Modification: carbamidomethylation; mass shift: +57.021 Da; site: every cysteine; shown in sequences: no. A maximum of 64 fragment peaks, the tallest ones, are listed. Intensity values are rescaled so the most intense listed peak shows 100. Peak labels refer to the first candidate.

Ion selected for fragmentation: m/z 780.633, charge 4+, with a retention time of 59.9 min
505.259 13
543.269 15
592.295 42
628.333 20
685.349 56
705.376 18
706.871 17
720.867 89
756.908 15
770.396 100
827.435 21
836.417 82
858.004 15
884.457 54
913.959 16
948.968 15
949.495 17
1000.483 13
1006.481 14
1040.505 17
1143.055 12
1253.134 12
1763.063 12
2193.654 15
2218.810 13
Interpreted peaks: y5 = 505.26; y6 = 592.30; y7 = 705.38; y8 = 836.42; y9 = 949.50; b10^2+ = 543.27; b12^2+ = 628.33; b13^2+ = 685.35; b14^2+ = 720.87; b15^2+ = 770.40; b17^2+ = 884.46; parent^3+ = 1040.51
ID: ARPTRAETSDVANAVLDGADCIMLSGETAK (0.90)
Modifications: only the fixed ones
Molecular formula: C127H215N39O48S2
Explained intensity: 74%
Bonds covered: 11 of 29
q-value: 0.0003
Observed mass: 3118.503 Da

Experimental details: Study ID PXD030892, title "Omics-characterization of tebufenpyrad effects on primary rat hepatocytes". The sample was prepared from Rattus norvegicus. Conditions of this sample: treatment: vehicle (DMSO); dose: 0 µM (1% DMSO); time: 24 h. The peptides come from proteins digested with trypsin. Spectra were acquired on Q Exactive.